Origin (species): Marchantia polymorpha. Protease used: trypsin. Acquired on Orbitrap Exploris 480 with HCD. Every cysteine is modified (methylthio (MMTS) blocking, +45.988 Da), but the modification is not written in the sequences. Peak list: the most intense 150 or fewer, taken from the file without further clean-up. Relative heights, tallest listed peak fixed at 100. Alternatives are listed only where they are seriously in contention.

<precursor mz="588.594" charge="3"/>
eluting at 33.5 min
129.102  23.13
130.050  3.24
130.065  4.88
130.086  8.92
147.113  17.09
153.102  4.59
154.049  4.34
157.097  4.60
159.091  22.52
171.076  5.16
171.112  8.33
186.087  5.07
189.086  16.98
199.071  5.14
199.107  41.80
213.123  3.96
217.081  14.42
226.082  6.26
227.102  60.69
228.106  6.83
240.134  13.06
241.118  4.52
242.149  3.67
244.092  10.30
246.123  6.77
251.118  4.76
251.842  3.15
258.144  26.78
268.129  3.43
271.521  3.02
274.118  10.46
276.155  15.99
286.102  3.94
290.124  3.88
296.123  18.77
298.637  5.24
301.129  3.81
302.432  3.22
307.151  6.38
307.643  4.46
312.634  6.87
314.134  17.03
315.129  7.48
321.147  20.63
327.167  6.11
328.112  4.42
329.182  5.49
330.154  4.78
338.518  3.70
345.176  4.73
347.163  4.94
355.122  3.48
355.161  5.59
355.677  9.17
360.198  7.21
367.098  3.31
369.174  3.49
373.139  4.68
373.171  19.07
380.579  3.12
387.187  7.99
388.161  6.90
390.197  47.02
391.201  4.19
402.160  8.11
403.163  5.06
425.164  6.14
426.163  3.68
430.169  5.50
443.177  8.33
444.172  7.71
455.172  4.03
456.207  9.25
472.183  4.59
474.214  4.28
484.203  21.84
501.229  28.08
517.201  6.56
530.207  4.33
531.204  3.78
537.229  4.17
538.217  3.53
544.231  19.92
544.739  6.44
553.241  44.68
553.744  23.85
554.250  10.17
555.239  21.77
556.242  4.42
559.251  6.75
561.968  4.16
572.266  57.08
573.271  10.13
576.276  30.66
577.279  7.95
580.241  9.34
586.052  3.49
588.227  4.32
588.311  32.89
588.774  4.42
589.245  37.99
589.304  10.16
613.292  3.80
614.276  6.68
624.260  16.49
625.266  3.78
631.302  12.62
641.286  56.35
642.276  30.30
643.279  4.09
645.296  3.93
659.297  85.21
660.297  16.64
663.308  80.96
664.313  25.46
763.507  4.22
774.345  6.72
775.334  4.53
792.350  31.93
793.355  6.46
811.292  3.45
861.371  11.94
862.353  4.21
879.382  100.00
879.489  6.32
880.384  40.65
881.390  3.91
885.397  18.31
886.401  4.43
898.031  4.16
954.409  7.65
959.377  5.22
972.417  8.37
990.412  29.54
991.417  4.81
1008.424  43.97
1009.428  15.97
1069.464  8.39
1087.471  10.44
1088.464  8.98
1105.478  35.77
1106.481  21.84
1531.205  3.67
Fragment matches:
m/z 129.102: y(1)-H2O+
m/z 130.086: y(1)-NH3+
m/z 147.113: y(1)+
m/z 159.091: W immonium
m/z 186.087: internal-NA
m/z 189.086: internal-ES-CO
m/z 199.071: internal-ES-H2O
m/z 199.107: internal-PE-CO
m/z 217.081: internal-ES
m/z 226.082: internal-EN-H2O
m/z 227.102: internal-PE
m/z 228.106: internal-PE 13C
m/z 240.134: b(2)-H2O+
m/z 241.118: b(2)-NH3+
m/z 244.092: internal-EN
m/z 246.123: internal-SW-CO
m/z 251.118: b(4)++
m/z 258.144: b(2)+
m/z 274.118: internal-SW
m/z 276.155: y(2)+
m/z 296.123: internal-SPE-H2O
m/z 301.129: internal-WN
m/z 314.134: internal-SPE
m/z 315.129: internal-ENA
m/z 321.147: b(6)-H2O++
m/z 330.154: b(6)++
m/z 369.174: b(3)-H2O+
m/z 373.171: y(3)-NH3+
m/z 387.187: b(3)+
m/z 388.161: internal-SWN
m/z 390.197: y(3)+
m/z 391.201: y(3)+ 13C
m/z 402.160: internal-ENAS
m/z 403.163: internal-ESW
m/z 430.169: internal-WNE
m/z 443.177: internal-PESE
m/z 444.172: internal-EENA
m/z 484.203: b(4)-NH3+
m/z 501.229: b(4)+
m/z 517.201: internal-ESWN
m/z 530.207: internal-PESES
m/z 544.231: y(9)-H2O++
m/z 553.241: y(9)++
m/z 553.744: y(9)++ 13C
m/z 554.250: y(9)++ 13C2
m/z 555.239: b(5)-NH3+
m/z 556.242: b(5)-NH3+ 13C
m/z 559.251: y(4)-NH3+
m/z 572.266: b(5)+
m/z 573.271: b(5)+ 13C
m/z 576.276: y(4)+
m/z 577.279: y(4)+ 13C
m/z 631.302: a(6)+
m/z 641.286: b(6)-H2O+
m/z 642.276: b(6)-NH3+
m/z 643.279: b(6)-NH3+ 13C
m/z 645.296: y(5)-H2O+
m/z 659.297: b(6)+
m/z 660.297: b(6)+ 13C
m/z 663.308: y(5)+
m/z 664.313: y(5)+ 13C
m/z 774.345: y(6)-H2O+
m/z 792.350: y(6)+
m/z 793.355: y(6)+ 13C
m/z 861.371: y(7)-H2O+
m/z 862.353: y(7)-NH3+
m/z 879.382: y(7)+
m/z 880.384: y(7)+ 13C
m/z 881.390: y(7)+ 13C2
m/z 885.397: b(8)+
m/z 886.401: b(8)+ 13C
m/z 954.409: b(9)-H2O+
m/z 972.417: b(9)+
m/z 990.412: y(8)-H2O+
m/z 991.417: y(8)-H2O+ 13C
m/z 1008.424: y(8)+
m/z 1009.428: y(8)+ 13C
m/z 1087.471: y(9)-H2O+
m/z 1105.478: y(9)+
m/z 1106.481: y(9)+ 13C
Plausible peptides:
  KEENASPESESWNEK, almost certain
Molecular formula: C73H110N20O31 | Stretches of unproven order: K1-E2